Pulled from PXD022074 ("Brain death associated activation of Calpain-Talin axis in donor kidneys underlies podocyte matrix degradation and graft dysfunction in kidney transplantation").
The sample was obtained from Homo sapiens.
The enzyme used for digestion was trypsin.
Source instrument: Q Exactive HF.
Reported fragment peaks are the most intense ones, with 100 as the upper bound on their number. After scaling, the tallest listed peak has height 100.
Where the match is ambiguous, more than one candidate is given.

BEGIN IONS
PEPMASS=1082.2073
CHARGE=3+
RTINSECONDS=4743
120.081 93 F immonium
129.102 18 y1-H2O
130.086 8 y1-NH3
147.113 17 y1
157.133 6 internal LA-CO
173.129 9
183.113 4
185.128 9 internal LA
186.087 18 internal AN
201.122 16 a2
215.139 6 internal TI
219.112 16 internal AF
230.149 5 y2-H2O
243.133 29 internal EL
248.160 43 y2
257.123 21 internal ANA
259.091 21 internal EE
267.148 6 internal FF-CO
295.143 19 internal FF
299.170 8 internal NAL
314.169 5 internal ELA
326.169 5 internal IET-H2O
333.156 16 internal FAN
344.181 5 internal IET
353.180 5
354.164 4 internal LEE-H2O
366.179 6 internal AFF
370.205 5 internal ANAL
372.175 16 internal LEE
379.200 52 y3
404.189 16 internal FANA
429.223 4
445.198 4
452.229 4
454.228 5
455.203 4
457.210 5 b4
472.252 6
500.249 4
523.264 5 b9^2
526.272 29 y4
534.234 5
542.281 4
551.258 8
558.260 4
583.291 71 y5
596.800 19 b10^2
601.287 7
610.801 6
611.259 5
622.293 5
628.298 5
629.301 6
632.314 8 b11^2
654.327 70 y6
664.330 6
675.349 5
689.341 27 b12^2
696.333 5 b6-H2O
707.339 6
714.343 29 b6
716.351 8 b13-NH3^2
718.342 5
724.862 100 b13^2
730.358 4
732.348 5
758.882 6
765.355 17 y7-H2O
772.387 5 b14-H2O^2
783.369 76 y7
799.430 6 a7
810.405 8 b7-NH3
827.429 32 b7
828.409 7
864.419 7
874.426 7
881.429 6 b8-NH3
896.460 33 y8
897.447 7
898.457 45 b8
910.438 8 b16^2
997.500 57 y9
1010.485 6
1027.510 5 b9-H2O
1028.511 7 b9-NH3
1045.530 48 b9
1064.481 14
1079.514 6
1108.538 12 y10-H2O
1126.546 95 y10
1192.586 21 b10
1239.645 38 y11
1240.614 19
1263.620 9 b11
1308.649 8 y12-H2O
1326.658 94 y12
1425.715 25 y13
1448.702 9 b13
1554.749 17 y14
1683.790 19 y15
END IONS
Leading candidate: LDNNKELAFFANALEEVSIETIEAGFMTK
Probability: 99%
Molecular formula: C145H226N34O48S | Precursor error: -0.3 ppm | Backbone bonds with an ion: 24 of 28 | Observed mass: 3243.600 Da | Stretches of unproven order: L1-N4, K5-E6